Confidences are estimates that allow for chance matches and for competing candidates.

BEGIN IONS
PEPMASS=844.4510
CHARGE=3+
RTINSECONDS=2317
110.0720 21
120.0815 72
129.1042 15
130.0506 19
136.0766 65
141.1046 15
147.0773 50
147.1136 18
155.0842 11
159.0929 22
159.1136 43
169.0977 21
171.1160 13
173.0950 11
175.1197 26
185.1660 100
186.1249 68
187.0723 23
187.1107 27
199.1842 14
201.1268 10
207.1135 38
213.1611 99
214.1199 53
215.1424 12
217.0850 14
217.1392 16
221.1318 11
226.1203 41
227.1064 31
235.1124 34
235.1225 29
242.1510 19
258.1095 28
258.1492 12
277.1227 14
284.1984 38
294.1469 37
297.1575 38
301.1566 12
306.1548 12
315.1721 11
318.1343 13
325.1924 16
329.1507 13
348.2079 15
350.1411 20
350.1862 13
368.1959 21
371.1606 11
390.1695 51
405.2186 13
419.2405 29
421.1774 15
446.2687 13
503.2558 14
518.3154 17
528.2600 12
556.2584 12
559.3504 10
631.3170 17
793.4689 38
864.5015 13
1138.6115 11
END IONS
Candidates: {"IVAYADAATDTIDFSIAPHLAVEK": 0.90}
Theoretical neutral mass: 2530.2955 Da | Matched intensity: 40% | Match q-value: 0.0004 | Neutral mass: 2530.331 Da | Stretches of unproven order: I1-V2, Y4-I16, P18-H19, A21-E23
What each peak is:
  147.1136 y1
  446.2687 y4
  559.3504 y5
  793.4689 y7
  864.5015 y8
  213.1611 b2
  284.1984 b3
  129.1042 y1-H2O
  258.1492 y2-H2O
  185.1660 a2
  258.1095 int(ADA)
  318.1343 int(TDT)
  329.1507 int(ADAA)
  348.2079 int(PHL)
  405.2186 int(VAYA)
  419.2405 int(IAPH)
  421.1774 int(AYAD)
  518.3154 int(PHLAV)
  110.0720 immonium H
  120.0815 immonium F
  136.0766 immonium Y

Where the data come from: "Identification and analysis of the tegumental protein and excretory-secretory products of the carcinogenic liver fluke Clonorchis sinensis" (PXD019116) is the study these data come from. Species in the dataset: Rattus norvegicus and Clonorchis sinensis. Proteome characterisation of adult Clonorchis sinensis liver flukes, a carcinogenic parasite, to find excretory-secretory products, tegument proteins and outer surface proteins. Three fractions were each analysed once: 6-h culture supernatant, sequentially extracted tegument, and surface-biotinylated proteins purified by streptavidin. Sample conditions: time: adult stage. Proteins were proteolysed with trypsin. Measured on LTQ Orbitrap Elite.